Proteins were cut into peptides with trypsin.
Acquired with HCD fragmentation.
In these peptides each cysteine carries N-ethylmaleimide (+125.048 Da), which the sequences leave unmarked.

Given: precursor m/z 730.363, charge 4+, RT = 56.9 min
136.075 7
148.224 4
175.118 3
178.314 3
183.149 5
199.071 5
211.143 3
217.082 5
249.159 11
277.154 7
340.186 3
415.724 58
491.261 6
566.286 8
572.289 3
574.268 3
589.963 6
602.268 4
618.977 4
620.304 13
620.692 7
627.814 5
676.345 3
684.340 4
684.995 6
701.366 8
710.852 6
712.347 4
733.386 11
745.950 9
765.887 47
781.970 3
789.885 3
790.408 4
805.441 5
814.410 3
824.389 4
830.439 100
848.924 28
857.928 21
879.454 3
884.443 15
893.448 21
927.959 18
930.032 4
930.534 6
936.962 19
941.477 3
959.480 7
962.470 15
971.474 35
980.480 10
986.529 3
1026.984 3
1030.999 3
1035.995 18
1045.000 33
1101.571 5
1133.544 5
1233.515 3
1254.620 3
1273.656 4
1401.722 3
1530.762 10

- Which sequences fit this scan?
  YLASIRPYHTAQEPSASSEPLESWAK
How sure: 99%
Lower-ranked matches: n/a

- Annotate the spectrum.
  136.075: Y immonium, 183.149: PL-CO internal, 199.071: SE-H2O internal, 211.143: PL internal, 217.082: SE internal, 249.159: a2, 277.154: b2, 340.186: EPL internal, 415.724: y7++, 491.261: y4, 572.289: b15+++, 620.304: y5, 701.366: b12++, 733.386: y6, 765.887: b13++, 814.410: b14++, 830.439: y7, 848.924: b15-H2O++, 857.928: b15++, 884.443: b16-H2O++, 893.448: b16++, 927.959: b17-H2O++, 936.962: b17++, 941.477: y8-H2O, 959.480: y8, 971.474: b18-H2O++, 980.480: b18++, 1035.995: b19-H2O++, 1045.000: b19++, 1133.544: y10, 1273.656: b11, 1401.722: b12, 1530.762: b13